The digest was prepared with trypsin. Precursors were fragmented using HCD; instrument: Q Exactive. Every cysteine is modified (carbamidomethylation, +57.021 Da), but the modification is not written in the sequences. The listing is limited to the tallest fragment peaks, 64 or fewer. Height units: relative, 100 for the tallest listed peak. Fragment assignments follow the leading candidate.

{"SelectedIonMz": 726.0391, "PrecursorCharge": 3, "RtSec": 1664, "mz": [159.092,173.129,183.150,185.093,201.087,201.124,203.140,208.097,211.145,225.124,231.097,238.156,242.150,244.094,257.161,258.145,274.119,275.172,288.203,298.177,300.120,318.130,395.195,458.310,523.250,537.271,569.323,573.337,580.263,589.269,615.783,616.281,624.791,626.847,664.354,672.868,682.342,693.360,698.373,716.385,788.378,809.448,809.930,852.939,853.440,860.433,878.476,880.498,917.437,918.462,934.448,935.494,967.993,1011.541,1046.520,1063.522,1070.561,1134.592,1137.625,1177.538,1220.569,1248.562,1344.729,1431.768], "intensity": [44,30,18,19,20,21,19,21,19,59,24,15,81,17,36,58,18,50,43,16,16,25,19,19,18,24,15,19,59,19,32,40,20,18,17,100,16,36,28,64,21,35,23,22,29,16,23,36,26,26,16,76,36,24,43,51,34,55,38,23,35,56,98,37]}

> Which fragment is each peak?
275.172 = y2 +QK, 537.271 = y4 +FD, 693.360 = y6 +GV, 878.476 = y8 +GK, 935.494 = y9 +G, 1134.592 = y11 +AQ, 1344.729 = y13 +PL, 672.868 = y13++, 1431.768 = y14 +S, 716.385 = y14++, 852.939 = y16++ +SW, 967.993 = y18++ +TE, 242.150 = b2 +IQ, 257.161 = y2-H2O, 258.145 = y2-NH3, 918.462 = y9-NH3, 1046.520 = y10-NH3, 664.354 = y13-NH3++, 225.124 = b2-NH3, 183.150 = PL-CO internal, 185.093 = SP internal, 211.145 = PL internal, 231.097 = TE internal, 244.094 = DQ internal, 274.119 = SW internal, 298.177 = SPL internal, 300.120 = TES-H2O internal, 318.130 = TES internal, 159.092 = imm(W), 853.440 = y16++ iso1

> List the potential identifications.
IQTESWSPLAQGGKGVFDQK
P(correct): 99%
Competing matches: none found